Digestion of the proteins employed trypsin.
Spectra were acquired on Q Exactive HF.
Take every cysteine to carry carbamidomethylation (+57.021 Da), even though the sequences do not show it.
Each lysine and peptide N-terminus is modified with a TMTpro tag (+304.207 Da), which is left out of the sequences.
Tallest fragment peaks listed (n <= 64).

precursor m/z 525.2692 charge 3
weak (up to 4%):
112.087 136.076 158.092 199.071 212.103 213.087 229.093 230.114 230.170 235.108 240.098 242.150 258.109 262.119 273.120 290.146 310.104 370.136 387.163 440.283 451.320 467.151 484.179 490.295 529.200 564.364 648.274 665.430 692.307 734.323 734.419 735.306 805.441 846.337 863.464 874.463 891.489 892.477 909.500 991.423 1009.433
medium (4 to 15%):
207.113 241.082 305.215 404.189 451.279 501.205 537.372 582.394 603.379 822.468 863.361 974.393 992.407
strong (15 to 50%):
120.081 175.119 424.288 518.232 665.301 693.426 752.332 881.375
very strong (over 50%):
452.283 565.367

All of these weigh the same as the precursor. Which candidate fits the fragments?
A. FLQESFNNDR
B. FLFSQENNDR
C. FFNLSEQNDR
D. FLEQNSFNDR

A; FLQESFNNDR. b and y ions that find a matching peak: 13 for A, 7 for B, 4 for C and 8 for D.

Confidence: very strong, 99%
Assigned peaks:
  112.087 Imm-R-NH3
  120.081 Imm-F
  158.092 y1-NH3
  175.119 y1
  207.113 internal-SF-CO
  229.093 internal-NN
  230.114 internal-QE-CO
  235.108 internal-SF
  240.098 internal-QE-H2O
  242.150 internal-LQ
  258.109 internal-QE
  262.119 internal-FN
  273.120 y2-NH3
  290.146 y2
  305.215 cleaved tag
  387.163 y3-NH3
  404.189 y3
  424.288 a1
  452.283 b1
  501.205 y4-NH3
  518.232 y4
  537.372 a2
  565.367 b2
  648.274 y5-NH3
  665.301 y5
  665.430 a3
  693.426 b3
  734.323 y6-H2O
  735.306 y6-NH3
  752.332 y6
  805.441 b4-NH3
  822.468 b4
  863.361 y7-H2O
  881.375 y7
  891.489 b5-H2O
  892.477 b5-NH3
  909.500 b5
  991.423 y8-H2O
  992.407 y8-NH3
  1009.433 y8